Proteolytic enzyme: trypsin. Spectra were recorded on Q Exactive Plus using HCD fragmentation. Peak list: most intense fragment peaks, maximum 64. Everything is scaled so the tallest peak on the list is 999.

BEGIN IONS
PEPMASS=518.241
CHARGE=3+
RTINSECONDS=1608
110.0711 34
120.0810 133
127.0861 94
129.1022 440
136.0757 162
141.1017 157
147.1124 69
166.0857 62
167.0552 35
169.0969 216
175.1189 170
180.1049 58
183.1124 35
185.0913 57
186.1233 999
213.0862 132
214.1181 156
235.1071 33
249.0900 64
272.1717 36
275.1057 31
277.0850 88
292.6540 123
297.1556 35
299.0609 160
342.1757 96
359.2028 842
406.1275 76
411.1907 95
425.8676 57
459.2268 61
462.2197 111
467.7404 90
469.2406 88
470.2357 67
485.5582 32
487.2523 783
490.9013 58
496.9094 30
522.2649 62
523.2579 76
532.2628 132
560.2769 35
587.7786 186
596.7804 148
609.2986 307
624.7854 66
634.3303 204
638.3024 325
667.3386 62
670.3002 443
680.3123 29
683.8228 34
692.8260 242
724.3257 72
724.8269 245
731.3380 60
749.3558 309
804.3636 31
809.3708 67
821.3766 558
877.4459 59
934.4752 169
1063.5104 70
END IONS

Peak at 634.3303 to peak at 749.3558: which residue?
Measured gap 115.0255 versus residue mass 115.0269: a match to aspartate (D).

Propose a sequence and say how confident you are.
  NVM[+15.9949]EEGKDFQPSR (0.99)

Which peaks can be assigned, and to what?
120.0810 [Imm-F], 175.1189 [y1], 180.1049 [y3++], 185.0913 [internal PS], 186.1233 [a2], 214.1181 [b2], 249.0900 [internal M[+15.9949]E-CO], 277.0850 [internal M[+15.9949]E], 297.1556 [b3-CH4SO], 342.1757 [y3-NH3], 359.2028 [y3], 406.1275 [internal M[+15.9949]EE], 459.2268 [y8-NH3++], 467.7404 [y8++], 470.2357 [y4-NH3], 496.9094 [precursor-CH4SO+++], 523.2579 [y9-H2O++], 532.2628 [y9++], 587.7786 [y10-H2O++], 596.7804 [y10++], 634.3303 [y5], 638.3024 [y11-CH4SO++], 670.3002 [y11++], 731.3380 [y6-H2O], 749.3558 [y6], 877.4459 [y7], 934.4752 [y8], 1063.5104 [y9]

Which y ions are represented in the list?
y1, y3, y5, y6, y7, y8, y9, y10 and y11.

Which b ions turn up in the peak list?
b2.

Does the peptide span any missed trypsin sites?
1, C-terminal to K7.

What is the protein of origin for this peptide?
Coatomer subunit beta' (COPB2, P35606), residues 834 to 846.